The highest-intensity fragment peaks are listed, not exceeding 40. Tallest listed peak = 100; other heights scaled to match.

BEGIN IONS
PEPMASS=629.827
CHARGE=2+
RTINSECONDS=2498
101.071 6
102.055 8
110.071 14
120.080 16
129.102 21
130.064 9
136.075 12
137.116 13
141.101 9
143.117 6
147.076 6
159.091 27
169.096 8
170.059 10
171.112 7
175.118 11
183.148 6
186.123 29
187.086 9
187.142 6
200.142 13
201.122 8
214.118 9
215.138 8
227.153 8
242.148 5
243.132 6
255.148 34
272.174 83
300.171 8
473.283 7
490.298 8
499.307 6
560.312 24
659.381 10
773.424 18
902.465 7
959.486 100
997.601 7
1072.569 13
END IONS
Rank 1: WIGENVSGLQR
Confidence in the match: very high, 99%
Competing matches: none
Modifications: none
Share of listed intensity explained: 61%
Protein's organism: Homo sapiens
Explained peaks: imm(Q) (101.071); imm(E) (102.055); int(IG-CO) (143.117); imm(W) (159.091); int(IG) (171.112); y_1 (175.118); int(NV-CO) (186.123); int(NV) (214.118); int(LQ) (242.148); a_2 (272.174); b_2 (300.171); y_4 (473.283); y_5 (560.312); y_6 (659.381); y_7 (773.424); y_8 (902.465); y_9 (959.486); y_10 (1072.569)

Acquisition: The origin of the sample is Homo sapiens. SILAC-labelled cell lysates mixed, limited proteolysis with proteinase K followed by trypsin (double digestion) or trypsin only (single digestion); bottom-up LC-MS/MS on a Q Exactive, three technical injections per biological replicate. Sample details: material: cell lysate; method: SILAC, Q Exactive; silac pair: MCF-10A vs MCF-7. Frag. method: HCD.